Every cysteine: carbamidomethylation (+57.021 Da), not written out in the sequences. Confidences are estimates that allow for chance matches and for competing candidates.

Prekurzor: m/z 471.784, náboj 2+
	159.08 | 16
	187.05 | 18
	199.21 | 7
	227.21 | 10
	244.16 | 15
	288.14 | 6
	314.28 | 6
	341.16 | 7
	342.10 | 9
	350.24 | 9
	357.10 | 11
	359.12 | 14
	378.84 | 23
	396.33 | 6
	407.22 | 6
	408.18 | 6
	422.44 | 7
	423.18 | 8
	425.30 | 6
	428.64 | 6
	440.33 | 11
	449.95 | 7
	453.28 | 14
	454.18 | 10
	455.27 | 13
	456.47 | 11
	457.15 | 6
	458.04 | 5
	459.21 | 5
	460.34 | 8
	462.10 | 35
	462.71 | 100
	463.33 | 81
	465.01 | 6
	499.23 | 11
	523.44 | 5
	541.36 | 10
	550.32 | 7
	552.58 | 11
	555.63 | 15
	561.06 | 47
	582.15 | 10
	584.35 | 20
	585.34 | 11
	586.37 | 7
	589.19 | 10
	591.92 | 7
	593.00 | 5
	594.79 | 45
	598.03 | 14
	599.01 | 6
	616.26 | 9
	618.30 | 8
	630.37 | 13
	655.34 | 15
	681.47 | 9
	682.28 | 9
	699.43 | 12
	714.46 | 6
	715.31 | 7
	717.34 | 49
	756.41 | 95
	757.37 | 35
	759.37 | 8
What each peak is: precursor-H2O(2+) (462.71), y(7) (756.41), y(7) iso1 (757.37), y(7)(2+) (378.84), y(5) (584.35), b(2) (187.05), a(2) (159.08), y(2) (244.16), y(6) (655.34), b(4) (359.12), b(7) (699.43), y(3) (357.10), b(4)-H2O (341.16), b(3) (288.14)
Top hit: SVTAINLPK
Estimated confidence: 99%
PTMs: none
Chemical formula: C42H75N11O13
Calculated mass: 941.5546 Da
Matched intensity: 38%
Cleavages seen: 5 of 8
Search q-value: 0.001
Protein: Protein kinase domain-containing protein (KP509_19G015100, A0A8T2SLP7)
Protein positions: 394-402

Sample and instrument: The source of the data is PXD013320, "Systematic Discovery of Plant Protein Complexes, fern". Sampled organism(s): Ceratopteris richardii. Sample details: run type: fraction series; material: frond extract; extract: native extract, size exclusion chromatography. Cleaved with trypsin. Acquisition instrument: Orbitrap Fusion. Expect fragment mass errors of up to 0.5 m/z.